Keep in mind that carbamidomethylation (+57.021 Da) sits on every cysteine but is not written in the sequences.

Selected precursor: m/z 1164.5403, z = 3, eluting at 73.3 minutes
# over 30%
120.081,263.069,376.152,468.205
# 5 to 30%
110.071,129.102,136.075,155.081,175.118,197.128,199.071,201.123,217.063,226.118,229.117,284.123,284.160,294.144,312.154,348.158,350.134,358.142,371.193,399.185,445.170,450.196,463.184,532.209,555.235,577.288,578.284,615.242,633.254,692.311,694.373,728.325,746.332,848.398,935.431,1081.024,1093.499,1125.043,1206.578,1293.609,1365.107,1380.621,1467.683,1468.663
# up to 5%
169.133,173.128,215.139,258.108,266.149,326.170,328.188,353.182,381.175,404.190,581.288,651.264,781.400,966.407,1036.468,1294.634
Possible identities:
#1 M(+15.99)DISSTISDFMSPGPTDLLSSSLGTSGVDCNRK - 0.90
Chemical formula: C143H235N39O56S3 | Calculated monoisotopic mass: 3490.5902 Da | Precursor error: +2.5 ppm | Bond coverage: 15 of 32 | From protein: Basic helix-loop-helix ARNT-like protein 1 (BMAL1, O00327) | Location: 6-38 | Protein's organism: Homo sapiens | Precursor neutral mass: 3490.599 Da | Order taken from the database: M1-D2, S5-T6, I7-D9, F10-S12, P13-L19, G27-V28, C30-K33
Marked peaks: Imm-F 120.081, y1-H2O 129.102, internal-PG 155.081, internal-IS-CO 173.128, internal-TI-H2O 197.128, b2-CH4SO 199.071, internal-IS 201.123, internal-TI 215.139, internal-DI 229.117, b2 263.069, b3-CH4SO 312.154, a3 348.158, internal-SDF 350.134, internal-PGPT 353.182, b3-H2O 358.142, b3 376.152, b4-CH4SO 399.185, b4-H2O 445.170, b4 463.184, internal-PGPTD 468.205, b5-H2O 532.209, y4 577.288, internal-PGPTDL 581.288, b6-H2O 633.254, b6 651.264, y5 692.311, b7-H2O 746.332, y7 848.398, y8 935.431, b9 966.407, y9 1036.468, y21 2+ 1081.024, y10 1093.499, y11 1206.578, y12 1293.609, y14 1467.683

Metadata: Source species: Homo sapiens. Peptides were generated by digestion with trypsin. MS/MS on Q Exactive, fragmentation by HCD.